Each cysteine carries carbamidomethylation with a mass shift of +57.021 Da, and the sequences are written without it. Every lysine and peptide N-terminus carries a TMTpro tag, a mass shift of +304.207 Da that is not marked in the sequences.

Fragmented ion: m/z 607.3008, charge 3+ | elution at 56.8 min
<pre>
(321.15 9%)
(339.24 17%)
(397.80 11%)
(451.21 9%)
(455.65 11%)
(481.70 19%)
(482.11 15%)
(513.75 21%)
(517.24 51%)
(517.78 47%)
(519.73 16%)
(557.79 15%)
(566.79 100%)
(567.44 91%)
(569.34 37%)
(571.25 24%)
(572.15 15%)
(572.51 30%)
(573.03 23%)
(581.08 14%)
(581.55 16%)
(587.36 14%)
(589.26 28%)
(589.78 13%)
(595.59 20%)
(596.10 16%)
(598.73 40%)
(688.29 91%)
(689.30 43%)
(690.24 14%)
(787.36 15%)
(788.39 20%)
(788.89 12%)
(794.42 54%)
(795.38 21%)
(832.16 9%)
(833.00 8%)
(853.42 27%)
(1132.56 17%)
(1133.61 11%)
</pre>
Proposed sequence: TDDASPAAVPESEQV, probability 0.60
Measured neutral mass: 1818.881 Da
Identified fragments:
y6: 688.29
y7: 787.36
b5: 794.42
b7^2+: 481.70
b8^2+: 517.24
b9: 1132.56
b9^2+: 566.79
b9-H2O^2+: 557.79
y6 M+1: 689.30
b5 M+1: 795.38
b9 M+1: 1133.61

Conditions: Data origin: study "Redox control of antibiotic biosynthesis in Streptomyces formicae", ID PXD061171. Sample species: Streptomyces formicae. Proteins were subjected to digestion with trypsin. Instrument used: Orbitrap Eclipse. Fragmentation used: CID. Fragment masses are of low resolution, good to about 0.5 m/z.